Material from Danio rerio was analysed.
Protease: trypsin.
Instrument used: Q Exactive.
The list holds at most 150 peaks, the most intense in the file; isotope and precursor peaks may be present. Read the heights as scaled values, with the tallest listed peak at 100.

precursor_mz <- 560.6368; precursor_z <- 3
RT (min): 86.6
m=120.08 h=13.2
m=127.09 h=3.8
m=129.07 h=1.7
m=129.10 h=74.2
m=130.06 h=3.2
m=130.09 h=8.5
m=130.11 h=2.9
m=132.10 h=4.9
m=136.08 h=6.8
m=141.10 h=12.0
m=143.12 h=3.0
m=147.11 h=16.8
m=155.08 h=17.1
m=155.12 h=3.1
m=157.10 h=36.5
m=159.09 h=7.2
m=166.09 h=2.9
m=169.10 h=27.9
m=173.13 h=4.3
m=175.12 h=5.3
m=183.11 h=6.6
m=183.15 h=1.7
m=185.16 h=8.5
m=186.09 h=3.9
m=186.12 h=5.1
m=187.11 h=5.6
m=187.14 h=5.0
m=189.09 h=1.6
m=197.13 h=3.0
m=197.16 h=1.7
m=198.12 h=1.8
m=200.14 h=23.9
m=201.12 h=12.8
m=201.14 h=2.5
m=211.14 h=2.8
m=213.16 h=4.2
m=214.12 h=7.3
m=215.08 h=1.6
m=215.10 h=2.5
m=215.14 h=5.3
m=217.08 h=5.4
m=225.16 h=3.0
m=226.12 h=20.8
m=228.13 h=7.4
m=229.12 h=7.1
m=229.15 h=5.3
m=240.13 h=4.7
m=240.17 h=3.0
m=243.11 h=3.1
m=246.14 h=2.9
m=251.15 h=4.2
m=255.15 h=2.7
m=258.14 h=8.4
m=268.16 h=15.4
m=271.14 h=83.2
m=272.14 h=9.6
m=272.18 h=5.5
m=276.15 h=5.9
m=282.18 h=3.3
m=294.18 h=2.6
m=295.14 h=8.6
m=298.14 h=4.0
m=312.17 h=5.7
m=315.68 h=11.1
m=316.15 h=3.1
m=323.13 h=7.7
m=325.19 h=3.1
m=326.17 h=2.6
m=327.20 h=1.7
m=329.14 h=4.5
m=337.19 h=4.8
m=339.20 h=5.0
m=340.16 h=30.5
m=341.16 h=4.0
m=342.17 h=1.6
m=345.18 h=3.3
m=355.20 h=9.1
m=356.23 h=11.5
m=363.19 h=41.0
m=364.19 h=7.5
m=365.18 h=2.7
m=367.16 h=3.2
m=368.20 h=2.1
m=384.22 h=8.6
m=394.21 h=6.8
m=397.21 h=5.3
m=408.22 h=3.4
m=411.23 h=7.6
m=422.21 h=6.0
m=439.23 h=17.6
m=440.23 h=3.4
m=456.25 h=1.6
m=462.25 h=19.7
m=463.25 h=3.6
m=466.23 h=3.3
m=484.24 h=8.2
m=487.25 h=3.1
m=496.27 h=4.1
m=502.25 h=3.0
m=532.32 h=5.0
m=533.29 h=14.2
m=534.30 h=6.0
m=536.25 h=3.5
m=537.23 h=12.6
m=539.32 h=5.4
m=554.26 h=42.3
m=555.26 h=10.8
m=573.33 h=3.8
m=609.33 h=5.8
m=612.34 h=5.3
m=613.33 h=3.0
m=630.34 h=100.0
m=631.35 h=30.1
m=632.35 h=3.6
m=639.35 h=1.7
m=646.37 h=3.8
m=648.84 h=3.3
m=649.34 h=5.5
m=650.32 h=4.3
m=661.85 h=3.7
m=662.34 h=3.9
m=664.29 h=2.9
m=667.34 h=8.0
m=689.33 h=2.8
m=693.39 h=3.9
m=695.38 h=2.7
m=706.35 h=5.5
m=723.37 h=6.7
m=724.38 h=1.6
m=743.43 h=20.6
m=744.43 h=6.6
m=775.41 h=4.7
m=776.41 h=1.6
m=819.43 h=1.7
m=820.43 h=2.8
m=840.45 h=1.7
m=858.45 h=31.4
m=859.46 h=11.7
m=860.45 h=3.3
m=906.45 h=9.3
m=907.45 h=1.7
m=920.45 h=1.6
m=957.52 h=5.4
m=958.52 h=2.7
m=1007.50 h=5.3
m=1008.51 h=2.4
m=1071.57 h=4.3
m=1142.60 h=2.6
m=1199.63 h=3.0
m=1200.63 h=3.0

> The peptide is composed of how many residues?
17 residues long.

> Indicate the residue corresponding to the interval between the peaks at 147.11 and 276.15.
The match is glutamate (E): gap 129.04, residue mass 129.04.

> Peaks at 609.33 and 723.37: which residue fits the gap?
For a gap of 114.04, the match is asparagine (N), with residue mass 114.04.

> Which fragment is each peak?
147.11 is y1; 276.15 is y2; 363.19 is y3; 462.25 is y4; 533.29 is y5; 630.34 is y6; 315.68 is y6²⁺; 743.43 is y7; 858.45 is y8; 957.52 is y9; 1071.57 is y10; 1142.60 is y11; 1199.63 is y12; 648.84 is y13²⁺; 157.10 is b2; 271.14 is b3; 384.22 is b4; 609.33 is b7; 723.37 is b8; 130.09 is y1-NH3; 258.14 is y2-H2O; 345.18 is y3-H2O; 612.34 is y6-H2O; 840.45 is y8-H2O; 706.35 is b8-NH3; 920.45 is b10-NH3; 129.10 is a2; 356.23 is a4; 695.38 is a8; 127.09 is internal-PG-CO; 129.07 is internal-GA; 141.10 is internal-PA-CO; 155.08 is internal-PG; 169.10 is internal-PA; 183.15 is internal-LP-CO; 186.09 is internal-AN; 186.12 is internal-VN-CO; 187.11 is internal-VS; 189.09 is internal-SE-CO; 200.14 is internal-NL-CO; 201.12 is internal-DL-CO; 211.14 is internal-LP; 214.12 is internal-VN; 215.10 is internal-VD; 217.08 is internal-SE; 226.12 is internal-PGA; 228.13 is internal-NL; 229.12 is internal-DL; 243.11 is internal-GAN; 268.16 is internal-LPG; 282.18 is internal-LPA; 298.14 is internal-VSE-H2O; 316.15 is internal-VSE; 325.19 is internal-NLP; 326.17 is internal-DLP; 327.20 is internal-VNL; 329.14 is internal-NVD; 339.20 is internal-LPGA; 340.16 is internal-PGAN; 342.17 is internal-GANV; 355.20 is internal-PAVS; 397.21 is internal-DLPA; 439.23 is internal-PGANV; 484.24 is internal-PAVSE; 554.26 is internal-PGANVD; 130.11 is a2 isotope; 201.14 is internal-NL-CO isotope; 272.14 is b3 isotope; 341.16 is internal-PGAN isotope; 364.19 is y3 isotope; 440.23 is internal-PGANV isotope; 534.30 is y5 isotope; 555.26 is internal-PGANVD isotope; 613.33 is y6-H2O isotope; 631.35 is y6 isotope; 632.35 is y6 2nd isotope; 724.38 is b8 isotope; 744.43 is y7 isotope; 859.46 is y8 isotope; 958.52 is y9 isotope; 1200.63 is y12 isotope

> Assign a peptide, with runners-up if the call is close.
GVNLPGANVDLPAVSEK, very strong, 99%

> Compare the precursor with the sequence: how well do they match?
theoretical_mz=560.6369; error=-0.3 ppm.

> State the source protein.
Pyruvate kinase (pkmb, A0A8M2BA79), residues 263 to 279.

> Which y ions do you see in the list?
y1, y2, y3, y4, y5, y6, y7, y8, y9, y10, y11, y12 and y13.